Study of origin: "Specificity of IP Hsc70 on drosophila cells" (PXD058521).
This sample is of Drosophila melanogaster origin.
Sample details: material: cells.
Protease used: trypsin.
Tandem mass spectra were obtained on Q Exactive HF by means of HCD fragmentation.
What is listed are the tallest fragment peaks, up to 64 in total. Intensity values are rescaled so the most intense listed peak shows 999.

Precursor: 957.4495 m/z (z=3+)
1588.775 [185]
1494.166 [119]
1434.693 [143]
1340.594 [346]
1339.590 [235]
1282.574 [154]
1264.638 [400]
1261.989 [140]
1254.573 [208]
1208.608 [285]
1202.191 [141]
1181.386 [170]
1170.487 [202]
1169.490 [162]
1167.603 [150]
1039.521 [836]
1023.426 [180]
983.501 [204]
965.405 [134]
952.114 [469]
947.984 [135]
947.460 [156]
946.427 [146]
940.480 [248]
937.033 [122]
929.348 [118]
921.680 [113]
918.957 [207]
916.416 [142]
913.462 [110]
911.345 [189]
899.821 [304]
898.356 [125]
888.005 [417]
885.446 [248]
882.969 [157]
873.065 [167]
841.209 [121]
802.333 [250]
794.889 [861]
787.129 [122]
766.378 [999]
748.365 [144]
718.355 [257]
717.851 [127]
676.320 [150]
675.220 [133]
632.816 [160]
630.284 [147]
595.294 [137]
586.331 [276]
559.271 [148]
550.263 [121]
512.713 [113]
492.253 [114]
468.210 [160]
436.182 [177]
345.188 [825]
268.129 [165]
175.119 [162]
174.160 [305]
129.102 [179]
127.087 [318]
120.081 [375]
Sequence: SERGEAGDYGFIGPP(ox)GPQGPP(ox)GEAGLP(ox)GR
How sure: low
Not ruled out: none
Fragment assignments: y16²⁺ (766.378); y17²⁺ (794.889); y11 (1039.521); y3 (345.188); y13 (1264.638); imm F (120.081); b13 M+1 (1340.594); y6 (586.331); b8 (802.333); y9 (885.446); b13 (1339.590); b26-H2O²⁺ (1254.573); b11 M+1 (1170.487); y17 (1588.775); internal GPP(ox) (268.129); y1 (175.119); b11 (1169.490); internal PP(ox)GEA (468.210); y13²⁺ (632.816); b12 (1282.574); b6 (630.284); y15 (1434.693); b18²⁺ (916.416); b9 (965.405); y15²⁺ (717.851); internal PP(ox)GPQG (550.263)